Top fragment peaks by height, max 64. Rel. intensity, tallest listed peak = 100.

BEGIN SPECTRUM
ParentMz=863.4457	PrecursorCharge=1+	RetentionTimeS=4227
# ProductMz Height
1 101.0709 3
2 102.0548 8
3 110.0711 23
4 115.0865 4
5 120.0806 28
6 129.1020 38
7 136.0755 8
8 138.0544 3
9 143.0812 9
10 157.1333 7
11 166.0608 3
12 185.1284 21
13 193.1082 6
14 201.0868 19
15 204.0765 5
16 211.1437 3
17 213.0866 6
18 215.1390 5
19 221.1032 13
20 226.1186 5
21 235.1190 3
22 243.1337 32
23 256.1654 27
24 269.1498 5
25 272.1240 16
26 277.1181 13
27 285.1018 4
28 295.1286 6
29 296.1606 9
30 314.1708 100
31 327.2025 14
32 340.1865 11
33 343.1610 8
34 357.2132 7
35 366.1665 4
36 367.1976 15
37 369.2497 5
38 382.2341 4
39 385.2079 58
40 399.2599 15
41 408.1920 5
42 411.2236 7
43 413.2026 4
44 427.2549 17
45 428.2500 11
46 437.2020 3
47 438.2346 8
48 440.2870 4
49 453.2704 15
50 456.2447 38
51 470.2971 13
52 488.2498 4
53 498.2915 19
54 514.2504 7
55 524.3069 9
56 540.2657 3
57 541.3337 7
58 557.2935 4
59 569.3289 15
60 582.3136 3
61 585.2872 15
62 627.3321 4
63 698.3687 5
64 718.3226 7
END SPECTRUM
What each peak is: E immonium = 102.0548; F immonium = 120.0806; a2 = 215.1390; b2 = 243.1337; int. ALA = 256.1654; int. AAE = 272.1240; y2-H2O = 277.1181; y2 = 295.1286; b3 = 314.1708; int. ALAA = 327.2025; y3 = 366.1665; int. EALA = 385.2079; a4 = 399.2599; b4 = 427.2549; y4 = 437.2020; a5 = 470.2971; b5 = 498.2915; a6 = 541.3337; b6 = 569.3289; b7 = 698.3687
Assignment: LEALAAEF (80%); alternatively LAAELAEF (10%)
Another sequence also explains some of the peaks.
Neutral mass: 862.438 Da

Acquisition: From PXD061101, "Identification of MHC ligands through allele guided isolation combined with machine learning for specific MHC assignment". In terms of species, the sample is from Homo sapiens. Recorded for this sample: strain: LP-1; material: cell line MHC class I immunopeptides; extract: sequential acetonitrile elution (mix). The peptides under study were measured in the absence of a protease digestion step. Precursors were fragmented using HCD; instrument: Q Exactive.